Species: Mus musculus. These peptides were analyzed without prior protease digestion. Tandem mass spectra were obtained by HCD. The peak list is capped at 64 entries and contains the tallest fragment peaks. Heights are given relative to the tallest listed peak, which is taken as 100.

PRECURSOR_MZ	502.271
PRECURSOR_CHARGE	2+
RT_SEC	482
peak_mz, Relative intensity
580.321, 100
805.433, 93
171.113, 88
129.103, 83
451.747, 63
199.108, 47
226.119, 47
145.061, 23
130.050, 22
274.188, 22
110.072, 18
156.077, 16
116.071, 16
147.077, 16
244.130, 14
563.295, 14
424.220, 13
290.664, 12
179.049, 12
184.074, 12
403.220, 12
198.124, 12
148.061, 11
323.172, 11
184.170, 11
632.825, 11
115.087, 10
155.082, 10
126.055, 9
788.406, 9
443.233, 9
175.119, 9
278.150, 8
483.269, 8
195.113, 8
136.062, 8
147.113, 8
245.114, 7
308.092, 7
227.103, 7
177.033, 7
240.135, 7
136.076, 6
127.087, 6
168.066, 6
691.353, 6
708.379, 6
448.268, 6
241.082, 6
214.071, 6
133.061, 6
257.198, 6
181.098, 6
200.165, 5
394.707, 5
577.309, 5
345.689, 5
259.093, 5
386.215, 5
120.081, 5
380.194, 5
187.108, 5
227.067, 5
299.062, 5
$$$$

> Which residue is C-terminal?
N, that is, asparagine.

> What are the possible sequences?
TPPQPPPRN
Conf.: high

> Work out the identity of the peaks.
133.061: y1
171.113: a2
181.098: b2-H2O
195.113: PP internal
198.124: PQ-CO internal
199.108: b2
226.119: PQ internal
278.150: b3-H2O
290.664: y5 2+
323.172: PPQ internal
386.215: y3
394.707: y7-NH3 2+
403.220: y7 2+
424.220: b4
443.233: y8-NH3 2+
448.268: PPPR internal
451.747: y8 2+
483.269: y4
563.295: y5-NH3
580.321: y5
691.353: y6-NH3
708.379: y6
788.406: y7-NH3
805.433: y7

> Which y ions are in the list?
y1, y3, y4, y5, y6, y7 and y8.

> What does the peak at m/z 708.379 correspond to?
m/z: 708.379 | Ion: y6 | Description: the last 6 residues (QPPPRN), charge 1+

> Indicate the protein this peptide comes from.
Disabled homolog 2 (Dab2, P98078), residues 616 to 624.